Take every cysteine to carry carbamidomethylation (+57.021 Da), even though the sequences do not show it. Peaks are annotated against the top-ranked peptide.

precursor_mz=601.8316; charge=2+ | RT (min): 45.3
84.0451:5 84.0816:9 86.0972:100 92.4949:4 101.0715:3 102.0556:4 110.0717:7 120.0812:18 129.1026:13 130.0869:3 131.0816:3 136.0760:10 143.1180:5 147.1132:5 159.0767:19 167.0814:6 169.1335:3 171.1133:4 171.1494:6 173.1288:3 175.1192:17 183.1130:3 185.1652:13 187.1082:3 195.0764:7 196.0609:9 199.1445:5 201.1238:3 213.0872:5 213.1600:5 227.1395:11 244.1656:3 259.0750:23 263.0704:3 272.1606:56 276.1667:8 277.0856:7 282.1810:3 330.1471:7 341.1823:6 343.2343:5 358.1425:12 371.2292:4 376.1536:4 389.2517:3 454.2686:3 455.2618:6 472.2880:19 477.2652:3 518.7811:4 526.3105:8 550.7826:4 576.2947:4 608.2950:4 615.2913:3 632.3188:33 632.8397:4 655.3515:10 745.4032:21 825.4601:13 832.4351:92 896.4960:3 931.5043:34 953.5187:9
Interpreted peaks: y1 (175.1192) | y2 (276.1667) | y4 (472.2880) | y5 (632.3188) | y6 (745.4032) | y7 (832.4351) | y8 (931.5043) | b2 (159.0767) | b3 (272.1606) | b4 (371.2292) | y4-NH3 (455.2618) | y5-NH3 (615.2913) | a2 (131.0816) | a3 (244.1656) | a4 (343.2343) | int(GL-CO) (143.1180) | int(GL) (171.1133) | int(SI-CO) (173.1288) | int(SI-H2O) (183.1130) | int(LV-CO) (185.1652) | int(VS) (187.1082) | int(SI) (201.1238) | int(LV) (213.1600) | immonium L/I (86.0972)
Top hit: TGLVSICPVTR
How sure: 99%
PTMs: only the fixed ones
Elemental formula: C51H91N15O16S
Calculated monoisotopic mass: 1201.6489 Da
Error: -0.2 ppm
Share of listed intensity explained: 63%
Bond coverage: 8 of 10
Precursor neutral mass: 1201.649 Da

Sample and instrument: The sample was taken from Moorella thermoacetica ATCC 39073. The protein sample was treated with trypsin for digestion. Precursors were fragmented using HCD; instrument: Exactive Plus.